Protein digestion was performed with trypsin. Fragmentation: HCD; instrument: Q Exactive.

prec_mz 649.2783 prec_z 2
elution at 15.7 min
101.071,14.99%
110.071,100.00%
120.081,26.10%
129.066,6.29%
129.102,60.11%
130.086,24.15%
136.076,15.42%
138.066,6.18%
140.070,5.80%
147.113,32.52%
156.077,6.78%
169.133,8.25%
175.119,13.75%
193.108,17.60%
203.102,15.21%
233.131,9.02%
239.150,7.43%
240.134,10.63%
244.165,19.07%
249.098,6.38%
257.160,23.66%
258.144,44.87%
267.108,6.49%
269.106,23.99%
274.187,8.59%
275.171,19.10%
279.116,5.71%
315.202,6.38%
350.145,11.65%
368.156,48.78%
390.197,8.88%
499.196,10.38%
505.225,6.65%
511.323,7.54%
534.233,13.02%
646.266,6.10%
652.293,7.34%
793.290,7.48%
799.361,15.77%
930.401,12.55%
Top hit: TEHMFFDDQK - almost certain, 99%
Modifications: none | Elemental formula: C57H80N14O19S | Precursor mass error: -1.9 ppm | Backbone bonds with an ion: 8 of 9 | Neutral mass: 1296.542 Da | Residues the ladder does not order: T1-E2
Peak labels: [(147.113, "y1"), (275.171, "y2"), (390.197, "y3"), (505.225, "y4"), (652.293, "y5"), (799.361, "y6"), (930.401, "y7"), (534.233, "y8 2+"), (368.156, "b3"), (499.196, "b4"), (646.266, "b5"), (129.102, "y1-H2O"), (130.086, "y1-NH3"), (257.160, "y2-H2O"), (258.144, "y2-NH3"), (350.145, "b3-H2O"), (203.102, "a2"), (249.098, "int(EH-H2O)"), (267.108, "int(EH)"), (269.106, "int(HM)"), (279.116, "int(MF)"), (101.071, "imm Q"), (110.071, "imm H"), (120.081, "imm F")]